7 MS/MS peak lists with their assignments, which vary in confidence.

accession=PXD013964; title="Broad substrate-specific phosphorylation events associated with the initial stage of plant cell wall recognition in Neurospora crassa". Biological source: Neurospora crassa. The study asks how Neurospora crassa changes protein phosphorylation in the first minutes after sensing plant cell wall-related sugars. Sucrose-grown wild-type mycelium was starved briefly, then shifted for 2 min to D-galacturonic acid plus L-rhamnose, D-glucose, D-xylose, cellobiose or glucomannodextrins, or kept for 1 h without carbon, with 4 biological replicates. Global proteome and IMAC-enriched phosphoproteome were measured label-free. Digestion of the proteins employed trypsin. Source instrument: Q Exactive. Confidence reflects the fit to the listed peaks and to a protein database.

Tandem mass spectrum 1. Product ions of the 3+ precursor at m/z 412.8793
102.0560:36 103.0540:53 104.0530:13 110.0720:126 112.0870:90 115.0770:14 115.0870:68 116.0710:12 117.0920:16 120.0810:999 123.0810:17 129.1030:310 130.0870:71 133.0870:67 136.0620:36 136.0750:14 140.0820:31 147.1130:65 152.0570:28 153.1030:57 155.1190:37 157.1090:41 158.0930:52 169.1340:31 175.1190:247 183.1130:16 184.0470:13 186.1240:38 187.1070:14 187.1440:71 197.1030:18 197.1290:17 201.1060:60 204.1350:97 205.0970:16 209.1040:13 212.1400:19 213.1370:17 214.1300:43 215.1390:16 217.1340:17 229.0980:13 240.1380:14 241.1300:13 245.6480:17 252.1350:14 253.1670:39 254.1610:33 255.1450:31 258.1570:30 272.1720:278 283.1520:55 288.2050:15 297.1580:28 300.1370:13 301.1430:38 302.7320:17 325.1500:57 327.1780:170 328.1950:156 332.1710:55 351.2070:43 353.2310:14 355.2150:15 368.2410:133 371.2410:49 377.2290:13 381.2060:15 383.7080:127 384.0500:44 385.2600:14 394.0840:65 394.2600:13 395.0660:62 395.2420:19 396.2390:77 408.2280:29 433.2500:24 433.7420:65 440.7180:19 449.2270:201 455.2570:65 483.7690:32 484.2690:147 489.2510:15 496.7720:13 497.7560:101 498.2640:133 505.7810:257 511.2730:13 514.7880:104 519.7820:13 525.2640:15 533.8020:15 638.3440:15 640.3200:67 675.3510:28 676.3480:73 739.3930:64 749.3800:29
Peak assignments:
147.11  y1 +K
204.14  y2 +G
129.10  b2^2 +KK
371.24  b3 +N
186.12  b3^2
130.09  y1-NH3
187.11  y2-NH3
353.23  b3-H2O
Match: KKNNDTSSTGGK (0.75)

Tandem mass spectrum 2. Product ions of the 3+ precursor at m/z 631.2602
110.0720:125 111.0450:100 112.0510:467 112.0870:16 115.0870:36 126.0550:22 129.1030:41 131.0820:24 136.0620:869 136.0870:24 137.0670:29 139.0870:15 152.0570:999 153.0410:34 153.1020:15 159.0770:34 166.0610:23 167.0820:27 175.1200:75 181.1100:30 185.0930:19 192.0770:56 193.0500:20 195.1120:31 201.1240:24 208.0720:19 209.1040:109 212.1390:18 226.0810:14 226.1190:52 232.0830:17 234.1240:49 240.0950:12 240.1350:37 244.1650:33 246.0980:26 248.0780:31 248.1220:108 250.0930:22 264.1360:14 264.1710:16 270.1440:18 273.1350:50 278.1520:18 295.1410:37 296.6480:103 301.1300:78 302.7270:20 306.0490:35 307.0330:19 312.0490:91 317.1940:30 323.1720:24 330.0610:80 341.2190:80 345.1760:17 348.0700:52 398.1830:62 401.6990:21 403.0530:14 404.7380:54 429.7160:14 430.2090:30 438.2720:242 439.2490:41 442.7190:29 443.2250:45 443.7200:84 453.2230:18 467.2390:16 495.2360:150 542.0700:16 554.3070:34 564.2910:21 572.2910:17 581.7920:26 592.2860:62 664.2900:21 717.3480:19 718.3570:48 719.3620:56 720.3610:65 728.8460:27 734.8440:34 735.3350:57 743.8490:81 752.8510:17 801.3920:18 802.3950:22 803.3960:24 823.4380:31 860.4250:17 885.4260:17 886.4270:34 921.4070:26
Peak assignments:
175.12  y1 +R
664.29  y6
735.34  y7 +A
112.09  R-NH3 immonium
Match: SRSAS[Phospho]PPAS[Phospho]GVAGEESSR (0.30) or S[Phospho]RSAS[Phospho]PPASGVAGEESSR (0.15) or S[Phospho]RSASPPAS[Phospho]GVAGEESSR (0.05) or SRS[Phospho]AS[Phospho]PPASGVAGEESSR (0.05)
The fragments leave the site open.

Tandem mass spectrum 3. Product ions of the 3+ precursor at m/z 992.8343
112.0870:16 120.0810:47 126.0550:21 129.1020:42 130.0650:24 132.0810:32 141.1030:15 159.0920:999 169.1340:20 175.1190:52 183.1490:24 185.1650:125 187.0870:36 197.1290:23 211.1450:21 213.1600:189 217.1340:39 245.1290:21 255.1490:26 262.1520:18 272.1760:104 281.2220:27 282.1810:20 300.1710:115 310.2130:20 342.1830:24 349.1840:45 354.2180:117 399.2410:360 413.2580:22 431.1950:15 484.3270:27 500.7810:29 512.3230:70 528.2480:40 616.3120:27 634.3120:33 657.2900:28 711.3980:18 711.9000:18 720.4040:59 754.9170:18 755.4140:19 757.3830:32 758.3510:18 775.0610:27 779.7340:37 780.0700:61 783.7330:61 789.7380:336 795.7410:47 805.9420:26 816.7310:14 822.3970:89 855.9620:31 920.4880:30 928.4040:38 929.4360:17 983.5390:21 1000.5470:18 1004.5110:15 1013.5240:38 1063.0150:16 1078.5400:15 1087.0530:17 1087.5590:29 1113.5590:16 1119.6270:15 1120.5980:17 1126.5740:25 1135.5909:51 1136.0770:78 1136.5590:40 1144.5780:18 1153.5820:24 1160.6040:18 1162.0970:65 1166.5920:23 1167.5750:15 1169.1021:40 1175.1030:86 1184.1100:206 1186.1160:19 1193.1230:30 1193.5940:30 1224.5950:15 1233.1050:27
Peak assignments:
175.12  y1 +R
262.15  y2 +S
349.18  y3 +S
634.31  y6 +PST
1000.55  y9 +PIR
500.78  y9^2
720.40  y14^2
213.16  b2 +VL
399.24  b3 +W
512.32  b4 +L
616.31  y6-H2O
983.54  y9-NH3
711.40  y14-H2O^2
754.92  y15-H3PO4^2
855.96  y17-H3PO4^2
920.49  y18-H3PO4^2
1013.52  y20-H3PO4^2
1087.05  y21-H3PO4^2
1184.11  y23-H3PO4^2
185.17  a2
484.33  a4
169.13  internal-PV-CO
183.15  internal-LP-CO
197.13  internal-PV
211.15  internal-LP
217.13  internal-PF-CO
245.13  internal-PF
272.18  internal-LW-CO
300.17  internal-LW
342.18  internal-PPF
413.26  internal-LWL
431.20  internal-PFGE
528.25  internal-PPFGE
657.29  internal-PPFGEE
112.09  R-NH3 immonium
120.08  F immonium
159.09  W immonium
711.90  y14-H2O^2 M+1
755.41  y15-H3PO4^2 M+1
1087.56  y21-H3PO4^2 M+1
Match: VLWLPPFGEETTS[Phospho]PVAATPIRPSTSSR (0.75) or VLWLPPFGEETTSPVAAT[Phospho]PIRPSTSSR (0.20)
The fragments leave the site open.

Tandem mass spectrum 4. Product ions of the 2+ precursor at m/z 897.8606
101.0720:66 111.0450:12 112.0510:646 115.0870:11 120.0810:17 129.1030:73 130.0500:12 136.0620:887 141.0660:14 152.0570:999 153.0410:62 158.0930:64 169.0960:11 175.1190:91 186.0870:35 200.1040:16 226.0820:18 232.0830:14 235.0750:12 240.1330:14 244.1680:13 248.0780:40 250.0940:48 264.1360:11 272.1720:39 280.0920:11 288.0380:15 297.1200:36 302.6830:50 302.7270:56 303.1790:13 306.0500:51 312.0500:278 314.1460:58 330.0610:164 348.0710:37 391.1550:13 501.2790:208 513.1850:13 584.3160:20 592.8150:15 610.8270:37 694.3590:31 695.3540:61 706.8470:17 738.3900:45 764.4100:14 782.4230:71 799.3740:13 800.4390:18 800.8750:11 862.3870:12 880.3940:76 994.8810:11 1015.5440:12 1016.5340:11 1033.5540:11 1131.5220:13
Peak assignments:
175.12  y1 +R
303.18  y2 +Q
501.28  y4 +PT
880.39  y7 +PTT[Phospho]
186.09  b2 +NA
314.15  b3 +Q
584.32  y5-H3PO4
782.42  y7-H3PO4
862.39  y7-H2O
297.12  b3-NH3
158.09  a2
101.07  Q immonium
Match: NAQS[Phospho]M[Oxidation]SSLPTT[Phospho]PTQR (0.45) or NAQSM[Oxidation]SS[Phospho]LPTT[Phospho]PTQR (0.20) or NAQSM[Oxidation]S[Phospho]SLPTT[Phospho]PTQR (0.15)
The fragments leave the site open.

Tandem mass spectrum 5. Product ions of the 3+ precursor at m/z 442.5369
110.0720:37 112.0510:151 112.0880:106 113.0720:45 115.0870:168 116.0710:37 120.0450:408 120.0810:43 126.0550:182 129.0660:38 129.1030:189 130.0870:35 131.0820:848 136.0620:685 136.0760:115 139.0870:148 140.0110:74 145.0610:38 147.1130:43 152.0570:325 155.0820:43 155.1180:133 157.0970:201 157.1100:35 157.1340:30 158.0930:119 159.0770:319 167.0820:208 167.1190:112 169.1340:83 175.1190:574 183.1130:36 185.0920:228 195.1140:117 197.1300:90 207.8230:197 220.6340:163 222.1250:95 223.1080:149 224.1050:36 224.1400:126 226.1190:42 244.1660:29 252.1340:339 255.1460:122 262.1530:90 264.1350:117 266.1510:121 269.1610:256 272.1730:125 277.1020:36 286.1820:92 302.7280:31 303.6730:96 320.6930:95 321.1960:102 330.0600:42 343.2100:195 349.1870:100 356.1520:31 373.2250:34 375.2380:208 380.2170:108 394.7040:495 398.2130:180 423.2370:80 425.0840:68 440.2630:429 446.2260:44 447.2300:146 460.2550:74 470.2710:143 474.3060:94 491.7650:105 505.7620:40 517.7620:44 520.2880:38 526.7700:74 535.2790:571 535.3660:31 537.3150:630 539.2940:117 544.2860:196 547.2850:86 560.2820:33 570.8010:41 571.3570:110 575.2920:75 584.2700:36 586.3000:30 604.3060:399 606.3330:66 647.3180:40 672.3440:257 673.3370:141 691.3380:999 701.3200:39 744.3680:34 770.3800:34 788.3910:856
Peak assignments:
175.12  y1 +R
447.23  y4 +GSQ
575.29  y6 +GA
672.34  y7 +P
584.27  y11^2
159.08  b2 +SA
157.11  y1-H2O
158.09  y1-NH3
491.77  y10-H3PO4^2
535.28  y11-H3PO4^2
570.80  y12-H3PO4^2
131.08  a2
112.09  R-NH3 immonium
Match: SASART[Phospho]PGAGSQR (0.95) or SAS[Phospho]ARTPGAGSQR (0.05)
The fragments leave the site open.
Mods: phosphorylation on T6; Precursor error: +0.3 ppm; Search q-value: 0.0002

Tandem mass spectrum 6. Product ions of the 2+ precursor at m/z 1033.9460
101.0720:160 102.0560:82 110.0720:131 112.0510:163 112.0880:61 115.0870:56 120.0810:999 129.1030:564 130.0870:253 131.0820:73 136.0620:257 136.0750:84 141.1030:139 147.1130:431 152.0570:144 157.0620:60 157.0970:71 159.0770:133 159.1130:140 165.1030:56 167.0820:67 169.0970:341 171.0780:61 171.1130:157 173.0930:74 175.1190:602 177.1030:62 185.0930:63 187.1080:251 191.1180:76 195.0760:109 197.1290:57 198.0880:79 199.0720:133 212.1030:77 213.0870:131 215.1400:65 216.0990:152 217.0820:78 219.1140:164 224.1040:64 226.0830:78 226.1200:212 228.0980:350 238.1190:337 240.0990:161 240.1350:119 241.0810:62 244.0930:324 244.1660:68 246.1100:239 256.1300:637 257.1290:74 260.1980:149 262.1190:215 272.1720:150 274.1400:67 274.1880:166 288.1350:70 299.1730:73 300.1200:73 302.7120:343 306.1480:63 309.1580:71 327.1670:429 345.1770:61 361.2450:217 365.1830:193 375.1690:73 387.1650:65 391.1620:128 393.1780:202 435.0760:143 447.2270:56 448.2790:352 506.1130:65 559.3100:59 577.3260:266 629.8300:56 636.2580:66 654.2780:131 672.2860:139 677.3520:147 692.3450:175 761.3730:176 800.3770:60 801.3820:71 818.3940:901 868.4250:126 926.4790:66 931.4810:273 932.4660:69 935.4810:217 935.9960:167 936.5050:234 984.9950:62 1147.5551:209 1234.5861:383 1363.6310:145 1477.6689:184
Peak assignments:
147.11  y1 +K
260.20  y2 +L
361.25  y3 +T
448.28  y4 +S
577.33  y5 +E
692.35  y6 +D
187.11  b2 +VS
274.14  b3 +S
345.18  b4 +A
129.10  y1-H2O
130.09  y1-NH3
559.31  y5-H2O
761.37  y7-H3PO4
818.39  y8-H3PO4
931.48  y9-H3PO4
1147.56  y11-H3PO4
1234.59  y12-H3PO4
1363.63  y13-H3PO4
1477.67  y14-H3PO4
169.10  b2-H2O
256.13  b3-H2O
327.17  b4-H2O
159.11  a2
131.08  internal-SA-CO
159.08  internal-SA
171.11  internal-LG
191.12  internal-AF-CO
197.13  internal-TL-H2O
199.07  internal-ES-H2O
215.14  internal-TL
216.10  internal-NE-CO
217.08  internal-ES
219.11  internal-AF
226.08  internal-NE-H2O
228.10  internal-SSA-H2O
244.09  internal-NE
246.11  internal-SSA
262.12  internal-FN
288.14  internal-SAF-H2O
306.15  internal-SAF
391.16  internal-FNE
393.18  internal-SSAF
102.06  E immonium
120.08  F immonium
Match: VSSAFNESDTLGS[Phospho]DESTLK (0.99)
Mods: phosphorylation on S13; Precursor error: +2.2 ppm

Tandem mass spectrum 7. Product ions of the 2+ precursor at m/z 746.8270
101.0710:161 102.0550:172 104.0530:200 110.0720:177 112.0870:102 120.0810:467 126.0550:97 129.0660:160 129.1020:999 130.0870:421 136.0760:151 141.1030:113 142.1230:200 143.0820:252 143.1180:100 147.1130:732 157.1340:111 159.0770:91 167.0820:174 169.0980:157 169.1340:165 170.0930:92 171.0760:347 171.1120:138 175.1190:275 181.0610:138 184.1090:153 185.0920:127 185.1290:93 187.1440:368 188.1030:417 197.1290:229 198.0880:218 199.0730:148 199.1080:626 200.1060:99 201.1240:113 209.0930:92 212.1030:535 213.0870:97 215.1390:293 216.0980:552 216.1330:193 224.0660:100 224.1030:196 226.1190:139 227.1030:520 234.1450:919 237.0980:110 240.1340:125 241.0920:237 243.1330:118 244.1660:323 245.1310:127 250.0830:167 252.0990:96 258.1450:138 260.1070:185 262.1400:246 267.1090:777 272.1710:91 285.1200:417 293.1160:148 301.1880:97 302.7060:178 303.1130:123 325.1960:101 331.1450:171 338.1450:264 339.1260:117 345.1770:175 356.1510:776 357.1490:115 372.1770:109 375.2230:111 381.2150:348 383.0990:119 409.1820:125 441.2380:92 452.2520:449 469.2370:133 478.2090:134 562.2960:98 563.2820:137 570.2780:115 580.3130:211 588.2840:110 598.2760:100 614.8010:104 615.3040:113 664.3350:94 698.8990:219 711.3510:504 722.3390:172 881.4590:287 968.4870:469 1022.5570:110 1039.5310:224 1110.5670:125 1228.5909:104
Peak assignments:
147.11  y1 +K
234.15  y2 +S
381.22  y3 +F
452.25  y4 +A
580.31  y5 +Q
711.35  y6 +M
881.46  y8 +GI
441.24  y8^2
968.49  y9 +S
1039.53  y10 +A
1110.57  y11 +A
216.10  b2 +NT
383.10  b3 +S[Phospho]
129.10  y1-H2O
130.09  y1-NH3
216.13  y2-H2O
562.30  y5-H2O
563.28  y5-NH3
198.09  b2-H2O
199.07  b2-NH3
285.12  b3-H3PO4
188.10  a2
240.13  internal-SGI-H2O
258.15  internal-SGI
331.15  internal-MQA
101.07  Q immonium
104.05  M immonium
120.08  F immonium
Match: NTS[Phospho]AASGIMQAFSK (0.98)
Mods: phosphorylation on S3; Precursor error: -2.3 ppm; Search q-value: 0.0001